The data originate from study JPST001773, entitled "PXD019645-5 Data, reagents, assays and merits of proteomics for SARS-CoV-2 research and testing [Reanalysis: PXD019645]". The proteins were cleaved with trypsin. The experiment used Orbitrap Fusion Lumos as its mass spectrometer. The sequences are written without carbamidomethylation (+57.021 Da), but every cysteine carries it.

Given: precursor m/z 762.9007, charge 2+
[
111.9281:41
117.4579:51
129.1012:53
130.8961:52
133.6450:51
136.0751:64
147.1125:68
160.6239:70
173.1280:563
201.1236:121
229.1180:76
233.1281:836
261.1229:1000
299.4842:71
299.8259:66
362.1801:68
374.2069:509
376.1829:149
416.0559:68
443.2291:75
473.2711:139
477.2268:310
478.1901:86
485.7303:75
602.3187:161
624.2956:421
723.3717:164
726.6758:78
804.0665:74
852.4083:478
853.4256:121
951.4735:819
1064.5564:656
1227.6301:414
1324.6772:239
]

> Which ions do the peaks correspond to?
y1: 147.1125
y3: 376.1829
y4: 477.2268
y5: 624.2956
y6: 723.3717
y6++: 362.1801
y7: 852.4083
y8: 951.4735
y9: 1064.5564
y10: 1227.6301
y11: 1324.6772
b2: 201.1236
y1-H2O: 129.1012
b4-H2O: 443.2291
a2: 173.1280
internal-VE: 229.1180
internal-PY-CO: 233.1281
internal-PY: 261.1229
internal-LPY: 374.2069
internal-FTND: 478.1901
internal-PYLVE: 602.3187
imm(Y): 136.0751

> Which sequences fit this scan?
SLPYLVEVFTNDK
Chance of being right: 0.99
Runners-up: n/a

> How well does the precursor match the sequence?
The error is -0.2 ppm, given a calculated m/z of 762.9009.